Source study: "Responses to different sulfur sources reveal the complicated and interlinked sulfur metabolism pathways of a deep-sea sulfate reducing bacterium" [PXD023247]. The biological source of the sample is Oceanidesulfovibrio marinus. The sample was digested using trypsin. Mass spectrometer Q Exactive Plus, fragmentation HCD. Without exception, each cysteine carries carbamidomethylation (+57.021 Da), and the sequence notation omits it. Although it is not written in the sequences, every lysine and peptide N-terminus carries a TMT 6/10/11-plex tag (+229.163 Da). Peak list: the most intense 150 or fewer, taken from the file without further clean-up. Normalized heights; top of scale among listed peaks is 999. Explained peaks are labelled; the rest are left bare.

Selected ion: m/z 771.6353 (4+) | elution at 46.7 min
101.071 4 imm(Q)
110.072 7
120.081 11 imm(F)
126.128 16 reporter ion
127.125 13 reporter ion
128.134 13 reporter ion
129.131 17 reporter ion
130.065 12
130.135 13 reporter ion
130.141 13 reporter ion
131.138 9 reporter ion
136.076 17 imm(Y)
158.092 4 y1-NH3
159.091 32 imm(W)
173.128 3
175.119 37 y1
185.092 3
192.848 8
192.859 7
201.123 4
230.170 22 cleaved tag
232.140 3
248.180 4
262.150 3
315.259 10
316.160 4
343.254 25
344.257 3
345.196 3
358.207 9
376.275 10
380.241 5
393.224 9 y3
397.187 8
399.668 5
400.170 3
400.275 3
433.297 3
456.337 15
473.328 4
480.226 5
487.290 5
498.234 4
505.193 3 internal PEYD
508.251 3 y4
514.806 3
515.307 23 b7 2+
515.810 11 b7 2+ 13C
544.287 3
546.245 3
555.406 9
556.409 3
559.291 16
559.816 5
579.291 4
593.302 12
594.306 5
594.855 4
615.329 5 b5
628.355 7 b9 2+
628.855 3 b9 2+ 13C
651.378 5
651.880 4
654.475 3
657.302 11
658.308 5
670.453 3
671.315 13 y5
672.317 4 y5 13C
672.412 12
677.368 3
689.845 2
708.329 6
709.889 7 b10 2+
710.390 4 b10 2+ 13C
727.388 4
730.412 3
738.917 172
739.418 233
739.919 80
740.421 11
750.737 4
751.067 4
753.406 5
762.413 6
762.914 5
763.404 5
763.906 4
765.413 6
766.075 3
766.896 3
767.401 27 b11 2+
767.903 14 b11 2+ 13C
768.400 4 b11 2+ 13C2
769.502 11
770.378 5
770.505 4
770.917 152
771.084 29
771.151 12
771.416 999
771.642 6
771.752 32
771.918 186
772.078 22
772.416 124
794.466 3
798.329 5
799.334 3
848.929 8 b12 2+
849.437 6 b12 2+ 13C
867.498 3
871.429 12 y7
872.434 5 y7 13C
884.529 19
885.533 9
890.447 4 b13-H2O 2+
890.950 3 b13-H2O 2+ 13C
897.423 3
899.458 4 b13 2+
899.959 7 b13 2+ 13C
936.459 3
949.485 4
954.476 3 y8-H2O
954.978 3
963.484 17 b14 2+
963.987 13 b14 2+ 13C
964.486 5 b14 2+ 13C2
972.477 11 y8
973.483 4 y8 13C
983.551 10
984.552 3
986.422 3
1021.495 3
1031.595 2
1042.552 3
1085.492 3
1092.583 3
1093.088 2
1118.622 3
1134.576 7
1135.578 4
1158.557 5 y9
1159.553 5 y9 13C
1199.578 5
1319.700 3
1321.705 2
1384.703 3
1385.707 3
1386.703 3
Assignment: GVGGDGKPEYDYTQWTTVYDFAR
Assignment confidence: 0.99
Mods: only the fixed ones
Formula: C135[13C]8H205N31[15N]2O43
Calculated monoisotopic mass: 3082.5078 Da
Mass error: +1.4 ppm
Share of listed intensity explained: 15%
Cleavages seen: 14 of 22
Measured neutral mass: 3082.512 Da
Likely co-fragmented peptide: ILVVDDFSTM[+15.9949]R/2 at m/z 770.92, with b2 456.337, b3 555.406, b4 654.475, y5 657.302, b5 769.502, b6 884.529, y8 986.422, b7 1031.595, y9 1085.492, b8 1118.622